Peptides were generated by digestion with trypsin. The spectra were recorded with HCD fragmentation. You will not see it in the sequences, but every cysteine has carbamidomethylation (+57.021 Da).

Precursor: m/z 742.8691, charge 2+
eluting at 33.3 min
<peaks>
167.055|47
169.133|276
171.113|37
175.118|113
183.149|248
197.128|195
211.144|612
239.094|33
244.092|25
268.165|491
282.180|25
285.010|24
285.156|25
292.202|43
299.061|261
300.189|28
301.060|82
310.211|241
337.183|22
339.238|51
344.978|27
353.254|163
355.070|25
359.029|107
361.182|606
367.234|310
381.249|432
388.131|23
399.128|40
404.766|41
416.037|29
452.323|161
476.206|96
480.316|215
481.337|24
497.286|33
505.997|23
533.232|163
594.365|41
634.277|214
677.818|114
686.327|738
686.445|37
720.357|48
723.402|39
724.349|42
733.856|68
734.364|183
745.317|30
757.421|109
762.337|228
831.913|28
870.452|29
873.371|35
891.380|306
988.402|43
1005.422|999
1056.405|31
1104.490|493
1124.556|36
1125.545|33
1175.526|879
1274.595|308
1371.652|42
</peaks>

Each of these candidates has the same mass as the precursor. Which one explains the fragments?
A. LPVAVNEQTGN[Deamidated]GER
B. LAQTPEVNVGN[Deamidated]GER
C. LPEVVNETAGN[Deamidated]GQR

A, i.e. LPVAVNEQTGN[Deamidated]GER.

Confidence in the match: near certain
Marked peaks: 169.133: internal PV-CO | 171.113: internal VA | 175.118: y1 | 183.149: a2 | 197.128: internal PV | 211.144: b2 | 244.092: internal NE | 268.165: internal PVA | 285.156: internal AVN | 292.202: b3-H2O | 310.211: b3 | 353.254: a4 | 361.182: y3 | 367.234: internal PVAV | 381.249: b4 | 452.323: a5 | 476.206: y4 | 480.316: b5 | 533.232: y5 | 594.365: b6 | 634.277: y6 | 677.818: y13-NH3++ | 686.327: y13++ | 723.402: b7 | 745.317: y7-NH3 | 762.337: y7 | 873.371: y8-H2O | 891.380: y8 | 988.402: y9-NH3 | 1005.422: y9 | 1104.490: y10 | 1124.556: b11 | 1175.526: y11 | 1274.595: y12 | 1371.652: y13